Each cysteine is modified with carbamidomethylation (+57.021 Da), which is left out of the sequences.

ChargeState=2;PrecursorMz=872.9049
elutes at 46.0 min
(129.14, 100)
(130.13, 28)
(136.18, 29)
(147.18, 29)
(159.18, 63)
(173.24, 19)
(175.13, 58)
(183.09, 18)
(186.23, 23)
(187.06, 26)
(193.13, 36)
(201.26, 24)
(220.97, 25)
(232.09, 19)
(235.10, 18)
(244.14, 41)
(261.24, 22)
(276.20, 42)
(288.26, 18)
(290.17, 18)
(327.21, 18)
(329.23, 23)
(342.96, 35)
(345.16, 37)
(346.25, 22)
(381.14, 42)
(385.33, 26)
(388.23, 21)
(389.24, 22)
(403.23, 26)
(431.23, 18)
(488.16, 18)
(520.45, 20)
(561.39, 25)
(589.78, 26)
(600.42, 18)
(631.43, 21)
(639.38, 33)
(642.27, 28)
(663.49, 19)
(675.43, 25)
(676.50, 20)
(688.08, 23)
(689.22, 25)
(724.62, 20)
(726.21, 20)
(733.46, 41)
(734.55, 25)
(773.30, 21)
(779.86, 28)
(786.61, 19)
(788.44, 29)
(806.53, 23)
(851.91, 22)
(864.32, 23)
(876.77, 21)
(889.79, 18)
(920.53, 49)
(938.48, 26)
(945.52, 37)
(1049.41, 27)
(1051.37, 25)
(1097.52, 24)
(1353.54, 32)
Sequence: SVTDQYLANNEEYAK
ID confidence: 99%
Runners-up: none close
PTMs: none
Molecular formula: C75H113N19O29
Calculated monoisotopic mass: 1743.7952 Da
Intensity explained: 25%
Backbone bonds with an ion: 7 of 14
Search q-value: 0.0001
Protein's organism: Mycolicibacterium smegmatis
Stretches of unproven order: S1-V2, Q5-L7, A8-N10, Y13-A14
Fragment ions:
| m/z | ion |
|---|---|
| 129.14 | y1-H2O+ |
| 136.18 | imm(Y) |
| 147.18 | y1+ |
| 159.18 | a2+ |
| 187.06 | b2+ |
| 201.26 | y2-NH3+ |
| 288.26 | b3+ |
| 381.14 | y3+ |
| 403.23 | b4+ |
| 639.38 | y5+ |
| 779.86 | y13++ |
| 938.48 | y8+ |

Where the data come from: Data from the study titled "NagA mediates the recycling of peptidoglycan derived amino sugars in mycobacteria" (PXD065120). In terms of species, the sample is from Mycolicibacterium smegmatis. The sample: material: whole cells; medium: Middlebrook 7H9; time: mid-exponential phase (OD600 0.8); genotype: wild type. Proteolytic enzyme: trypsin. For these measurements the instrument was Orbitrap Fusion. MS2 resolution: low (0.5 m/z tolerance).